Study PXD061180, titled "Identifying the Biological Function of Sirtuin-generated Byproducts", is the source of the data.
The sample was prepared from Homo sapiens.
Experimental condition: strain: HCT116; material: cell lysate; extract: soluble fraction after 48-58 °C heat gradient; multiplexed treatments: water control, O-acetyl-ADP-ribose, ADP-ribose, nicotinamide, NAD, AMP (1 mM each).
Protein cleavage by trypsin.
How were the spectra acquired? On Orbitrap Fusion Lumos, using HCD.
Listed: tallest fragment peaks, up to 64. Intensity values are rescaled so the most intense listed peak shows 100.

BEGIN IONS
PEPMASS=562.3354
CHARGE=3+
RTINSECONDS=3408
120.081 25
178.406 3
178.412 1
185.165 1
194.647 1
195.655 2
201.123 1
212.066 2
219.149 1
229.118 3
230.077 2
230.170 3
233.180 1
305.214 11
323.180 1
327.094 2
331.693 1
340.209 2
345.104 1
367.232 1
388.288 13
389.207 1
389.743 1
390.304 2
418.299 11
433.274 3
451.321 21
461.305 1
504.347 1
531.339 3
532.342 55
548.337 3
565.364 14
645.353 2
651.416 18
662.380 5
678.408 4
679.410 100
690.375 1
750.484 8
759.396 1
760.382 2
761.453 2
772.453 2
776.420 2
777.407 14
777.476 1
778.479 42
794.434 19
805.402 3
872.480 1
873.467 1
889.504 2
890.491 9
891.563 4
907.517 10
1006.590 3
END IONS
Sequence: (+304.21)-INFVIDNNK(+304.21) (confidence 99%)
Modified residues: a TMTpro tag on the N-terminus and a TMTpro tag on K9
Elemental formula: C64[13C]14H127N15[15N]4O21
Precursor error: +2.3 ppm
Share of listed intensity explained: 87%
Backbone bonds with an ion: 8 of 8
From protein: Cold shock domain-containing protein E1 (CSDE1, O75534)
Residues: 158-166
Species: Homo sapiens
Residues the ladder does not order: none
Peaks accounted for: b3 = 679.410, b2 = 532.342, b4 = 778.479, imm F = 120.081, y1 = 451.321, y4 = 794.434, a3 = 651.416, y4-17 = 777.407, y2 = 565.364, intact tag = 305.214, b1 = 418.299, y5 = 907.517, y5-17 = 890.491, a4 = 750.484, b3-17 = 662.380, b5 = 891.563, b6 = 1006.590, y2-17 = 548.337, ID internal = 229.118, DN internal = 230.077, a1 = 390.304, y3(2+) = 340.209, y4-18 = 776.420, y5-18 = 889.504, b4-17 = 761.453, ID-28 internal = 201.123, a2 = 504.347, y3-17(2+) = 331.693, y4-17(2+) = 389.207